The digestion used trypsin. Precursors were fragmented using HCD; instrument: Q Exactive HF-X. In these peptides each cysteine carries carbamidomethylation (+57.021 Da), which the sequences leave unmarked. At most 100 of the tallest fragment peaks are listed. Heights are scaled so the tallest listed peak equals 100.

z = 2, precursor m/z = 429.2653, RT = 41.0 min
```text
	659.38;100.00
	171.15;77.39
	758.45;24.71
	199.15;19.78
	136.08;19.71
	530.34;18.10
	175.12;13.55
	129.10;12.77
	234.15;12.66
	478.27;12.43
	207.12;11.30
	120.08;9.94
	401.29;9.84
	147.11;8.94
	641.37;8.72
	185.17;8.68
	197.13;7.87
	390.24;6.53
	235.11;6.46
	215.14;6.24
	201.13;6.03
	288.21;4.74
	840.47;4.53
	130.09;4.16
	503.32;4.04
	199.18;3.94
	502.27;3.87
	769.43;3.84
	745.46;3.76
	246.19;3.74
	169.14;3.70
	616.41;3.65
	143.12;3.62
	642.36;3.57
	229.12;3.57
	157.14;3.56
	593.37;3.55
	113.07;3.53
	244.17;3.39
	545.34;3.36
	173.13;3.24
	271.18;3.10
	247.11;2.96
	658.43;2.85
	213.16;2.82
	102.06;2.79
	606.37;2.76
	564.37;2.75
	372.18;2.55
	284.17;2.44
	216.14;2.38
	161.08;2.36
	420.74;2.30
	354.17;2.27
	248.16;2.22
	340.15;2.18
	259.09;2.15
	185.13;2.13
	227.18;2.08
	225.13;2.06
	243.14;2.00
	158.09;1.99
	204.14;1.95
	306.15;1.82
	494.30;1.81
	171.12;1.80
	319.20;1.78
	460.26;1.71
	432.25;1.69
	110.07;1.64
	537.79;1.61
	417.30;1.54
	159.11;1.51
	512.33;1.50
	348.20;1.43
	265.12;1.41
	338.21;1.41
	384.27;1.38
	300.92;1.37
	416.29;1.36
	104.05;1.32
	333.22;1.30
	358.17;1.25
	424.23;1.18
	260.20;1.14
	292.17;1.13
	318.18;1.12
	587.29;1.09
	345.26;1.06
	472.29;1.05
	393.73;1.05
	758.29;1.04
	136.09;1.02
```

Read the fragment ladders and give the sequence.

From precursor m/z 429.2653 and charge 2+, the neutral mass comes to 856.516 Da.

y series | from C-terminus | start H2O + H+ (19.018):
y1 175.12: +156.10 = R
y2 288.21: +113.09 = L/I
y3 401.29: +113.08 = L/I
y4 530.34: +129.05 = E
y5 659.38: +129.04 = E
y6 758.45: +99.07 = V
Intact peptide (MH+) less the final y ion: 99.07 = V

Assigned peptide VVEELLR, theoretical mass 856.502 Da. The mass differences alone cannot distinguish L from I.

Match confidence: 99%
Fragment matches:
659.38	y5
171.15	a2
758.45	y6
199.15	b2
530.34	y4
175.12	y1
401.29	y3
641.37	y5-H2O
215.14	EL-CO internal
201.13	VE-CO internal
288.21	y2
229.12	VE internal
271.18	y2-NH3
102.06	immonium E
372.18	EEL internal
340.15	VEE-H2O internal
259.09	EE internal
227.18	LL internal
225.13	EL-H2O internal
243.14	EL internal
158.09	y1-NH3
512.33	y4-H2O
384.27	y3-NH3
358.17	VEE internal
Looks chimeric with: VLAYAYKPFSK (3+, m/z 429.58): y1 147.11, b2 213.16, y2 234.15, y4 478.27, y5 606.37, y6 769.43, y7 840.47